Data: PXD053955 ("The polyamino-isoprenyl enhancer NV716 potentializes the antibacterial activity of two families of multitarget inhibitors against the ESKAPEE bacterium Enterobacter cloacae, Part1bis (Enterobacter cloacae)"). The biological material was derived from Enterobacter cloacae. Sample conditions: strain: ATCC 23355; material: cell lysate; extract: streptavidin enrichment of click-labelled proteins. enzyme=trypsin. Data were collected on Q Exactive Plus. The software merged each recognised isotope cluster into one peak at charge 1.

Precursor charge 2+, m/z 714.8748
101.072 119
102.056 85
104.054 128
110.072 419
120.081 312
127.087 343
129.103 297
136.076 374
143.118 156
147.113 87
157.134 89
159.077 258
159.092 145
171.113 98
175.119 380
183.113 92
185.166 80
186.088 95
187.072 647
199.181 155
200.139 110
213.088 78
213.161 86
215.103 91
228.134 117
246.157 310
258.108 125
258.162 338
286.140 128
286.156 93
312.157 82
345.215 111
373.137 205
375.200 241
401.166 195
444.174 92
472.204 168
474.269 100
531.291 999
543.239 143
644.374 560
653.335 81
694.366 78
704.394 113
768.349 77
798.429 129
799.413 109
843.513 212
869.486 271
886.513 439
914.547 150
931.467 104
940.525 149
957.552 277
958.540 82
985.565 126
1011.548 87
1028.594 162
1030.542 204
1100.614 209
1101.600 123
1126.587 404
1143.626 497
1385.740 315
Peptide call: DAVDAAK[+43.0058]ALGVEAR
Match confidence: good
Calculated mass: 1427.7369 Da | Share of listed intensity explained: 53%
Identified fragments: imm E at 102.056; internal-AV-CO at 143.118; a2 at 159.077; internal-AV at 171.113; y1 at 175.119; b2 at 187.072; internal-VD at 215.103; y2 at 246.157; internal-DAA at 258.108; b3 at 286.140; y3 at 375.200; b4 at 401.166; b5 at 472.204; y4 at 474.269; y5 at 531.291; b6 at 543.239; y6 at 644.374; b8-NH3 at 768.349; y8-NH3 at 869.486; y8 at 886.513; y9-NH3 at 940.525; y9 at 957.552; y10 at 1028.594; y11-NH3 at 1126.587; y11 at 1143.626